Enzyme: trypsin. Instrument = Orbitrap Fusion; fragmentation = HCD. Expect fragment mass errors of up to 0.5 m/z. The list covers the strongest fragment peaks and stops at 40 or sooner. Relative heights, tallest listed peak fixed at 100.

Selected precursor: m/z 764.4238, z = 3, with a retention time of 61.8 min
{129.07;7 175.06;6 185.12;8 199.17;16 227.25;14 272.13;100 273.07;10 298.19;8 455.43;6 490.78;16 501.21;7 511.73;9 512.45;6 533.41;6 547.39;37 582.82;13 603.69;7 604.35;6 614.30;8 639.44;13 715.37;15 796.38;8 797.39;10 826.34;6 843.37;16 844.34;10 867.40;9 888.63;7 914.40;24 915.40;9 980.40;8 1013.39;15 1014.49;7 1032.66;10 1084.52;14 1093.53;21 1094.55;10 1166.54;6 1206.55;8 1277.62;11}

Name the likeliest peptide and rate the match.
1. LLAIDRDPQAIAVAKTIDDPR	good

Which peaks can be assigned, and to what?
- y1, 175.06
- a2, 199.17
- b2, 227.25
- y2, 272.13
- b3, 298.19
- b9(2+), 511.73
- b10(2+), 547.39
- b11(2+), 603.69
- b12(2+), 639.44
- b14-H2O(2+), 715.37
- y15-H2O(2+), 796.38
- b7, 797.39
- y7-H2O, 826.34
- y8, 915.40
- b10, 1093.53
- b10 isotope, 1094.55
- b11, 1206.55
- b12, 1277.62

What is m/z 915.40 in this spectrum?
m/z 915.40 is due to y8, that is, the last 8 residues (AKTIDDPR), charge 1+.

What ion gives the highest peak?
Peak at m/z 272.13, assigned y2: the last 2 residues (PR), charge 1+.

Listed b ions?
b2, b3, b7, b9, b10, b11 and b12.